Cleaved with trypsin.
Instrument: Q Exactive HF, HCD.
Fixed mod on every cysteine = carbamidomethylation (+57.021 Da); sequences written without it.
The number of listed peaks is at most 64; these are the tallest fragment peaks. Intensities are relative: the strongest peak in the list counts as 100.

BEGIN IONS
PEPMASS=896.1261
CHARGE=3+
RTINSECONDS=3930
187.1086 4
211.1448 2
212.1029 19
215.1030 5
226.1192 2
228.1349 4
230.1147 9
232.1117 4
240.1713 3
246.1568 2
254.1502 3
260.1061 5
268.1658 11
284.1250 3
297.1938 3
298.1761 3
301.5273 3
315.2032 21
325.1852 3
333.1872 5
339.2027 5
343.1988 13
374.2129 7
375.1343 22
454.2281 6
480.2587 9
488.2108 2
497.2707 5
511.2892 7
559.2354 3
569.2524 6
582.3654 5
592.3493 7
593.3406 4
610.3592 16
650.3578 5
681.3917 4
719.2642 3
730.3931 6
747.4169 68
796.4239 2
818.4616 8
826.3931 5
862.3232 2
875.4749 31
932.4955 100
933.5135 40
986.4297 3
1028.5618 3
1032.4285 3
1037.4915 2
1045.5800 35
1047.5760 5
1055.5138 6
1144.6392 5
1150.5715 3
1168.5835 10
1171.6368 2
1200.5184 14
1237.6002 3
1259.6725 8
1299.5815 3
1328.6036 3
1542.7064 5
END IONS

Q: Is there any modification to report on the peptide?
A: The answer is no.

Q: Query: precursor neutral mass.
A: 2685.356 Da [(m/z − 1.00728) × 3].

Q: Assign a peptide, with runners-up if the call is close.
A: ATGLPAVADDSGLCVDVLGGAPGIFSAR 0.99

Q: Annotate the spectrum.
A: 246.1568 y(2), 333.1872 y(3), 480.2587 y(4), 593.3406 y(5), 650.3578 y(6), 747.4169 y(7), 374.2129 y(7)(2+), 818.4616 y(8), 875.4749 y(9), 932.4955 y(10), 1045.5800 y(11), 1144.6392 y(12), 1259.6725 y(13), 230.1147 b(3), 343.1988 b(4), 511.2892 b(6), 610.3592 b(7), 681.3917 b(8), 796.4239 b(9), 1055.5138 b(12), 1168.5835 b(13), 1328.6036 b(14), 1542.7064 b(16), 730.3931 y(7)-NH3, 1028.5618 y(11)-NH3, 212.1029 b(3)-H2O, 325.1852 b(4)-H2O, 592.3493 b(7)-H2O, 1037.4915 b(12)-H2O, 1150.5715 b(13)-H2O, 315.2032 a(4), 582.3654 a(7), 187.1086 int. VD-CO, 211.1448 int. LP, 215.1030 int. VD, 226.1192 int. GAP, 228.1349 int. LGG, 232.1117 int. CV-CO, 260.1061 int. CV, 268.1658 int. GLP, 339.2027 int. GLPA, 375.1343 int. CVD, 454.2281 int. PAVAD

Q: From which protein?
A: dITP/XTP pyrophosphatase (rdgB, A0ABY6I5Z1), residues 63 to 90.